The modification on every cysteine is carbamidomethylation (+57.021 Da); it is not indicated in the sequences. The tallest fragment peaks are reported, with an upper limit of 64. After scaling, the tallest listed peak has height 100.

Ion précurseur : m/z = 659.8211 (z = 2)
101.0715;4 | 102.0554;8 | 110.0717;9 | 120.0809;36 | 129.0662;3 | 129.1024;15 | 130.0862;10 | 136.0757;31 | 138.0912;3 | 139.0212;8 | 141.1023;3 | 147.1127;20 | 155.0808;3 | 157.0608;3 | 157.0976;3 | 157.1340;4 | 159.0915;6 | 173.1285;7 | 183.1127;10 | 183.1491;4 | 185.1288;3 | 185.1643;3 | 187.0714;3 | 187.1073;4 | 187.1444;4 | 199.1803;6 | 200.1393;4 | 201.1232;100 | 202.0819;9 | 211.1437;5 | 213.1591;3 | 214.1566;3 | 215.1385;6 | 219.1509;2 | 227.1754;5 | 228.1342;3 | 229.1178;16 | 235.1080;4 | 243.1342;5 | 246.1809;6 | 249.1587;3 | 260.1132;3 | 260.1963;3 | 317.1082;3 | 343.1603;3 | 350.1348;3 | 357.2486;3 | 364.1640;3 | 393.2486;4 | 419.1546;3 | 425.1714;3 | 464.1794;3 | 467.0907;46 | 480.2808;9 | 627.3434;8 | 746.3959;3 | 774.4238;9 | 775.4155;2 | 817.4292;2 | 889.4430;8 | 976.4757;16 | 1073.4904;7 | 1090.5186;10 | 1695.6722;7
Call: DLNSDFFSFVK
Probability: 99%
Chemical formula: C62H87N13O19
Mass error: +2.7 ppm
Bonds covered: 9 of 10
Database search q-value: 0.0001
Protein match: Cytochrome P450 1C2 isoform X1 (cyp1c2, A0AC58HLV7)
Position in protein: 256-266
Observed mass: 1317.628 Da
Identified fragments: 147.1127 y1, 246.1809 y2, 393.2486 y3, 480.2808 y4, 627.3434 y5, 774.4238 y6, 889.4430 y7, 976.4757 y8, 1090.5186 y9, 229.1178 b2, 343.1603 b3, 129.1024 y1-H2O, 130.0862 y1-NH3, 1073.4904 y9-NH3, 201.1232 a2, 200.1393 int(LN-CO), 202.0819 int(NS), 228.1342 int(LN), 235.1080 int(FS), 317.1082 int(NSD), 350.1348 int(SDF), 464.1794 int(NSDF), 120.0809 immonium F

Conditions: Sample species: Danio rerio. Conditions of this sample: material: larval heads. The protease used was trypsin. Acquisition was done on Q Exactive. Peaks come from MaxQuant's processed lists, in which most multiply charged fragments are given as 1+.